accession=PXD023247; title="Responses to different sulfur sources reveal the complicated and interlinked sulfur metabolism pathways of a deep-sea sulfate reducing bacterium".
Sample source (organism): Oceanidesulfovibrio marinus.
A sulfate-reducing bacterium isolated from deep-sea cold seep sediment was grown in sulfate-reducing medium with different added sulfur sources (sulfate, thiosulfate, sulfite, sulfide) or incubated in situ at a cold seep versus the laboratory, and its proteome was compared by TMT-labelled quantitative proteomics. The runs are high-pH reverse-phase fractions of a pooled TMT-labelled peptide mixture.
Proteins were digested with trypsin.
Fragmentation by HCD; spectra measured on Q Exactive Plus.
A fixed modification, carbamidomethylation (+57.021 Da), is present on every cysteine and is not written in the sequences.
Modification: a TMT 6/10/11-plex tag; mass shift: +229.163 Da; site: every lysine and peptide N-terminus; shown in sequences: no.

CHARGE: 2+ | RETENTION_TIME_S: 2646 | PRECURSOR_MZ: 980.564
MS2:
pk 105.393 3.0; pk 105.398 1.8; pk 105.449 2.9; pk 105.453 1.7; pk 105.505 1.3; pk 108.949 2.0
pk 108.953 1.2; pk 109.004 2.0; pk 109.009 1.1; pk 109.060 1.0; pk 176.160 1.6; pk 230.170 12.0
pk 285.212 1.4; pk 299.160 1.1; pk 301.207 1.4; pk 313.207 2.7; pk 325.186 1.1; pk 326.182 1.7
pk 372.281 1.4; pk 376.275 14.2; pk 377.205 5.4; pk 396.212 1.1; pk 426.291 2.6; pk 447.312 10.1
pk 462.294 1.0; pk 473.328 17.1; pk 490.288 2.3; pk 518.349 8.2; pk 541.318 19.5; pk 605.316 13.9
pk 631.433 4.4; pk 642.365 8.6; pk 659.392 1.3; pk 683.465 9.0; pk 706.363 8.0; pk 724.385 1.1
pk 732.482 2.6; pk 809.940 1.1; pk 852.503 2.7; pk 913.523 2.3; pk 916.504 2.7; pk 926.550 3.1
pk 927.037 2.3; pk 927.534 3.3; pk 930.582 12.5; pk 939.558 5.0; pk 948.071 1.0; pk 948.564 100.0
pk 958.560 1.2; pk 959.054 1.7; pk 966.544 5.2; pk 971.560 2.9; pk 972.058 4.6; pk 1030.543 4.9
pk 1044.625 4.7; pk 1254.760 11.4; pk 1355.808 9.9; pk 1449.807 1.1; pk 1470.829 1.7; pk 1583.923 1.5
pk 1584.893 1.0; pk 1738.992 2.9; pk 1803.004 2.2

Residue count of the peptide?
A total of 14 residues.

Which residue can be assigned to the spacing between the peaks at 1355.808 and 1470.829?
The spacing of 115.021 matches aspartate (D), whose residue mass is 115.027.

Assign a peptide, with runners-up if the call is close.
M[Oxidation]LDTPINPTTLAAK (confidence 99%)

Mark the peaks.
y1 376.275 | y2 447.312 | y3 518.349 | y4 631.433 | y5 732.482 | y7 930.582 | y8 1044.625 | y10 1254.760 | y11 1355.808 | y12 1470.829 | y13 1583.923 | b1 377.205 | b2 490.288 | b3 605.316 | b4 706.363 | b6 916.504 | b7 1030.543 | b2-CH4SO 426.291 | b3-CH4SO 541.318 | b4-CH4SO 642.365 | b6-CH4SO 852.503 | b7-CH4SO 966.544 | b12-CH4SO 1449.807 | a2 462.294 | precursor-CH4SO++ 948.564 | precursor-H2O++ 971.560 | int. PIN 325.186 | cleaved tag 230.170 | precursor-H2O++ 13C 972.058

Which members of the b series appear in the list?
b1, b2, b3, b4, b6 and b7.

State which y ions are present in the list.
y1, y2, y3, y4, y5, y7, y8, y10, y11, y12 and y13.

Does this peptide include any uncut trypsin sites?
Missed cleavages: none.

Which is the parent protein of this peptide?
Xanthine dehydrogenase family protein molybdopterin-binding subunit (DQK91_14275, A0A6P1ZHZ8), residues 754 to 767 (shared; other genes: 1).